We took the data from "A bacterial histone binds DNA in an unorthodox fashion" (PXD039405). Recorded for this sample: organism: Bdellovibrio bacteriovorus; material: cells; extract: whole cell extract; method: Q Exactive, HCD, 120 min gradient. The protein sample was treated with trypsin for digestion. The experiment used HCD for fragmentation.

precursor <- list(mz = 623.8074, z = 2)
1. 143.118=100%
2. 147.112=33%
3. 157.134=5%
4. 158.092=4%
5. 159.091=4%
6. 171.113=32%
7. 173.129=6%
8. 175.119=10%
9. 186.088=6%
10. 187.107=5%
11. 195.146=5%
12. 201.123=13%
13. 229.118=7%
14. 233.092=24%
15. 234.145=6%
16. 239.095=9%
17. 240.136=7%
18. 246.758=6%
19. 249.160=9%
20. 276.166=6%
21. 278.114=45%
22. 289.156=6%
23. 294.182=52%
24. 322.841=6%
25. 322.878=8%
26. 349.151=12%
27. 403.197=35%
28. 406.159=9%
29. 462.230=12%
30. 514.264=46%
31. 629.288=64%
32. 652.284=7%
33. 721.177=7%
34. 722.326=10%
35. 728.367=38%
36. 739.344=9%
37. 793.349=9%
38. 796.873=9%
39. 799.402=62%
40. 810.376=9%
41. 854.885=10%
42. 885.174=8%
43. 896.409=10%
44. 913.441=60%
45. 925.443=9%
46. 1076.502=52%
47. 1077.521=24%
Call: GIYNAVDGYFK
Conf.: firm
Modifications: none
Formula: C59H83N13O17
Mass error: -2.2 ppm
Matched intensity: 67%
Bond coverage: 8 of 10
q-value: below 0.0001
Precursor neutral mass: 1245.600 Da
Assigned peaks: 143.118 a2 | 147.112 y1 | 158.092 int NA-CO | 171.113 b2 | 186.088 int NA | 278.114 int YN | 294.182 y2 | 349.151 int YNA | 514.264 y4 | 629.288 y5 | 728.367 y6 | 799.402 y7 | 896.409 y8-NH3 | 913.441 y8 | 1076.502 y9